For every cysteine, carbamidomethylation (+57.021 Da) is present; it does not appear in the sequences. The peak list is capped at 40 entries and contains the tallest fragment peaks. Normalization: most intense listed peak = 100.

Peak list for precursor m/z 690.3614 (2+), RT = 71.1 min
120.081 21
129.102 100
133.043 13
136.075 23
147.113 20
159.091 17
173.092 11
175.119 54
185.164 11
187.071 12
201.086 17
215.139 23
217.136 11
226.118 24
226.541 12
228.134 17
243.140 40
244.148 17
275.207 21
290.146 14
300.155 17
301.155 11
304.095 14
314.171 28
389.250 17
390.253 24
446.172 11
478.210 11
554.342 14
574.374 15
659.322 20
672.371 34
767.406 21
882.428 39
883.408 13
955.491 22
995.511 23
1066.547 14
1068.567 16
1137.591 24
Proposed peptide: IEAAIDFVTSTGR (prob. 99%)
Formula: C60H98N16O21
Calculated monoisotopic mass: 1378.7092 Da
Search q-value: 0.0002
Protein match: Carbamate kinase (Ferpe_2062, H9UF15)
Residues: 275-287
Taxon: Fervidobacterium pennivorans
Interpreted peaks:
ion	m/z
y1	175.119
y7	767.406
y8	882.428
y9	995.511
y10	1066.547
y11	1137.591
b3	314.171
a2	215.139
int(AID)	300.155
Imm-F	120.081

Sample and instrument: Sample species: Fervidobacterium pennivorans DSM 9078. Sample conditions: strain: DSM 9078; genome: CP003260. Enzymatic digestion was performed using trypsin. Acquisition was done on Orbitrap Exploris 480.